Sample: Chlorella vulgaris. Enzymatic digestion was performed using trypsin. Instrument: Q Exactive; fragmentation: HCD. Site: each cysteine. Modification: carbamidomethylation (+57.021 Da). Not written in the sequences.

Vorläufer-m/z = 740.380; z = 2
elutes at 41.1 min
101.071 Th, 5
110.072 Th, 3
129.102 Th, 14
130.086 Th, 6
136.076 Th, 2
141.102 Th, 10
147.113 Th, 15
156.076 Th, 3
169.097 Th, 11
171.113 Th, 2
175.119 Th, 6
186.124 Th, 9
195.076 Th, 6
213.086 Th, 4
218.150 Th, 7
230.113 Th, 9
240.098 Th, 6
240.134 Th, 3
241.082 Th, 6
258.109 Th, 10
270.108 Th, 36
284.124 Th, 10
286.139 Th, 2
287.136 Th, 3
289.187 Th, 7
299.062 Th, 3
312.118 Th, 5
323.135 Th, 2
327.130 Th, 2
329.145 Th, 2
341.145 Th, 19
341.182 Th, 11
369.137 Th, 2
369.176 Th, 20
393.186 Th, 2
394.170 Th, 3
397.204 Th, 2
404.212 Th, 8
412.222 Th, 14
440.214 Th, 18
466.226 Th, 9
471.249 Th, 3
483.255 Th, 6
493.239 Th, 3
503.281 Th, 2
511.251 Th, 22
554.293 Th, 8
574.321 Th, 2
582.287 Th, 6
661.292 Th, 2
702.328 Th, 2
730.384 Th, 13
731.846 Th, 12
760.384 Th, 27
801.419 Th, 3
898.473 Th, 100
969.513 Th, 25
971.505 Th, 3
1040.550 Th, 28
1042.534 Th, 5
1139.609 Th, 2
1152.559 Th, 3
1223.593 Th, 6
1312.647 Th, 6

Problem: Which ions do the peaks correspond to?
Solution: y1 +R 175.119 | y8 730.384 | y9 +A 801.419 | y10 +P 898.473 | y11 +A 969.513 | y12 +A 1040.550 | y13 +V 1139.609 | b2 +AP 169.097 | b4 +GD 341.145 | b5 +V 440.214 | b6 +A 511.251 | b7 +A 582.287 | b4-18 323.135 | b6-18 493.239 | a2 141.102 | a5 412.222 | a6 483.255 | a7 554.293 | int(VA) 171.113 | int(AAS) 230.113 | int(AAP) 240.134 | int(PGD) 270.108 | int(DVA) 286.139 | int(PGDV) 369.176

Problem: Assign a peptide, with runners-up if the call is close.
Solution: APGDVAAPAPAASTAGR [0.99]

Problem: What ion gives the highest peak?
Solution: m/z 898.473 = y10; the last 10 residues (PAPAASTAGR), charge 1+.